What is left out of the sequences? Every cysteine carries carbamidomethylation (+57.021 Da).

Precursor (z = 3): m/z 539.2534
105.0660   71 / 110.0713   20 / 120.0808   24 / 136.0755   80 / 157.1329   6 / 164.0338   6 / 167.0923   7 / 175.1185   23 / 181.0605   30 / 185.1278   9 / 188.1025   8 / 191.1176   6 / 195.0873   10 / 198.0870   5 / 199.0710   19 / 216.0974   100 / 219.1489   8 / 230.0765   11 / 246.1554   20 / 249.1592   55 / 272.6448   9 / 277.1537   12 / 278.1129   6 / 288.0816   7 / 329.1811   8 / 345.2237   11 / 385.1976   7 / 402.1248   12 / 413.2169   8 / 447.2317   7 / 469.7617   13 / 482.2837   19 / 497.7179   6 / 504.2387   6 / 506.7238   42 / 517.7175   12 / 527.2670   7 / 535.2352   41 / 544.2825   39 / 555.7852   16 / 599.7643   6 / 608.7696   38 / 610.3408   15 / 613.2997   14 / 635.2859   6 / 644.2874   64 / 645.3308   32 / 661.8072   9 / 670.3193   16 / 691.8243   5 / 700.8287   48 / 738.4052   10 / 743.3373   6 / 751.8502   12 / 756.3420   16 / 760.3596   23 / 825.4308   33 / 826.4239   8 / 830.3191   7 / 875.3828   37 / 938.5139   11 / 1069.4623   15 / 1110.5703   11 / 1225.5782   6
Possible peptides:
#1 SQIAFGHDDTPNSAR | 0.99
Elemental formula: C67H102N22O25
Theoretical neutral mass: 1614.7386 Da
Precursor mass error: -0.2 ppm
Share of listed intensity explained: 56%
Backbone bonds with an ion: 12 of 14
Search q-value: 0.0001
Order not shown by the fragments: S1-Q2, N12-S13
Peak assignments:
b2	216.0974
y12(2+)	644.2874
y13(2+)	700.8287
y9(2+)	506.7238
y10(2+)	535.2352
y5	544.2825
y11(2+)	608.7696
y8	875.3828
y6	645.3308
imm. F	120.0808
y1	175.1185
y7	760.3596
y2	246.1554
imm. H	110.0713
b2-NH3	199.0710
y14-NH3(2+)	756.3420
y10	1069.4623
GH internal	195.0873
y5(2+)	272.6448
IA internal	185.1278
a2	188.1025
b3	329.1811
y4	447.2317
GH-CO internal	167.0923
y11-H2O(2+)	599.7643
y7-NH3	743.3373
y12-H2O(2+)	635.2859
y9-H2O(2+)	497.7179
IA-CO internal	157.1329
b2-H2O	198.0870
y13-H2O(2+)	691.8243
Probable second peptide in the scan: IYNDGDLSQQHVAR (3+), giving b2 277.1537, y3 345.2237, y4 482.2837, y5 610.3408, y7 825.4308, y8 938.5139

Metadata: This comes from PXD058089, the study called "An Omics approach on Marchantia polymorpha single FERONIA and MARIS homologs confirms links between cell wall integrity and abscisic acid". Sample: Marchantia polymorpha. Sample details: run type: fraction series; material: thallus with rhizoids; pooled conditions: Tak-1, Tak-2, Mpfer-1, Mpmri-1; extract: strong cation exchange fractionation; fraction: SCX fraction 7. The peptides result from digestion with trypsin. The spectra come from Q Exactive Plus, and fragmentation was by HCD.